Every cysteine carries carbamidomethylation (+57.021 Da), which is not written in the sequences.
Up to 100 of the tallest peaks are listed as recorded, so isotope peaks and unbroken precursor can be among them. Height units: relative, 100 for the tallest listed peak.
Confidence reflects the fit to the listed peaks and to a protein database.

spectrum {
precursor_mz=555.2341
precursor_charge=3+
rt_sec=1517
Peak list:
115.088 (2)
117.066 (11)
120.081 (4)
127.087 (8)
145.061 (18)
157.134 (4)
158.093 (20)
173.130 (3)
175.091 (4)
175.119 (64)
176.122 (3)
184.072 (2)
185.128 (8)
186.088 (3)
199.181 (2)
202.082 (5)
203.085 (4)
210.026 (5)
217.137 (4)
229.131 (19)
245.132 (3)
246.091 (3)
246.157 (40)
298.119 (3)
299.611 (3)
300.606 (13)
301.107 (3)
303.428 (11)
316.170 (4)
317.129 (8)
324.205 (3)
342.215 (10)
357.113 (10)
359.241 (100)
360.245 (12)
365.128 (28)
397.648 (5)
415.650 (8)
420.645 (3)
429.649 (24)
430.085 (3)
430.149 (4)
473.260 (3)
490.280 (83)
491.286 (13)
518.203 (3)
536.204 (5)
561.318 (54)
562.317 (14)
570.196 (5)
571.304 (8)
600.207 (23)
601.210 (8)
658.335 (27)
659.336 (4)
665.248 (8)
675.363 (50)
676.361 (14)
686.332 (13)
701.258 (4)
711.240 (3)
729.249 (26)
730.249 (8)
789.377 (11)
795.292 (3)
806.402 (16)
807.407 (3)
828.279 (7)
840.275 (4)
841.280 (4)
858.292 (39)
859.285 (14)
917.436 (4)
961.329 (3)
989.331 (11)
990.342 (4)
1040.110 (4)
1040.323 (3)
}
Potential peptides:
1. SGGGGLM(ox)EEMNAMLAR, carrying an aluminium ion in place of three protons (+23.958 Da) at an undetermined site | 0.90
Ions assigned:
- a2, 117.066
- b2, 145.061
- int LA-28, 157.134
- y1-17, 158.093
- int AM-28, 175.091
- y1, 175.119
- y1 isotope, 176.122
- b3-18, 184.072
- int LA, 185.128
- int NA, 186.088
- b3, 202.082
- int AM, 203.085
- int ML-28, 217.137
- y2-17, 229.131
- int ML, 245.132
- int MN, 246.091
- y2, 246.157
- b5-18, 298.119
- int AML, 316.170
- int MNA, 317.129
- y3-17, 342.215
- y3, 359.241
- y3 isotope, 360.245
- int M(ox)E(al)E, 430.085
- y4, 490.280
- y4 isotope, 491.286
- y5, 561.318
- y5 isotope, 562.317
- y6-17, 658.335
- y6-17 isotope, 659.336
- b8-64, 665.248
- y6, 675.363
- y6 isotope, 676.361
- b8-18, 711.240
- b8, 729.249
- b8 isotope, 730.249
- y7-17, 789.377
- y7, 806.402
- y7 isotope, 807.407
- b9-18, 840.275
- b9-18 isotope, 841.280
- b9, 858.292
- y8-18, 917.436
- a10, 961.329
- b10, 989.331
- b10 isotope, 990.342

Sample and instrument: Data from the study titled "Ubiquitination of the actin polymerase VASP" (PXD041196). This one is from Homo sapiens. Enzyme used for proteolysis: trypsin. The fragmentation method was HCD, and the measurements were made on Q Exactive HF.